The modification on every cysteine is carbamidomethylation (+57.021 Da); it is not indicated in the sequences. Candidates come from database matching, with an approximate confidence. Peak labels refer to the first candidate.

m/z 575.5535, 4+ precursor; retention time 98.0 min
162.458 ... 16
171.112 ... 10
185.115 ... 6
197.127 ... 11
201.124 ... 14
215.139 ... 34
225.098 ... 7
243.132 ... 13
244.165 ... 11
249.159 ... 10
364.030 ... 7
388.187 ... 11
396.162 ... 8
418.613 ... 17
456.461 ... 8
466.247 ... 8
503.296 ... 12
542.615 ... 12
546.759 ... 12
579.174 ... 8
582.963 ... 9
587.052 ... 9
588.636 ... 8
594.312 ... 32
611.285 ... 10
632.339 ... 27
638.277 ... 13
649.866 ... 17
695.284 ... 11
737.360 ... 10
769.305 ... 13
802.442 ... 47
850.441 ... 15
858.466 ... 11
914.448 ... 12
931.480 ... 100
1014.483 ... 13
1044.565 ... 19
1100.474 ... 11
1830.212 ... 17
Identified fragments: 503.296 (y4) | 632.339 (y5 +E) | 802.442 (y7 +GL) | 931.480 (y8 +E) | 466.247 (y8^2) | 1044.565 (y9 +I) | 594.312 (y16^3) | 243.132 (b2 +EL) | 914.448 (b8) | 388.187 (b3-18) | 215.139 (a2) | 171.112 (int GI) | 201.124 (int LS) | 225.098 (int SH) | 396.162 (int SHNG)
Call: ELYLSHNGIEVIEGLENNKK
ID confidence: 90%
Error: -0.3 ppm; Intensity explained: 55%; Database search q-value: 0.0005; Neutral mass: 2298.185 Da; Residues whose order the peaks leave open: E1-L2, Y3-L4, S5-G8, I9-V11, G14-L15, N17-K20

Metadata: In terms of species, the sample is from Carassius carassius. The sample: material: brain; extract: phosphopeptides (TiO2 enrichment). Proteins were cut into peptides with trypsin. Which instrument? Q Exactive.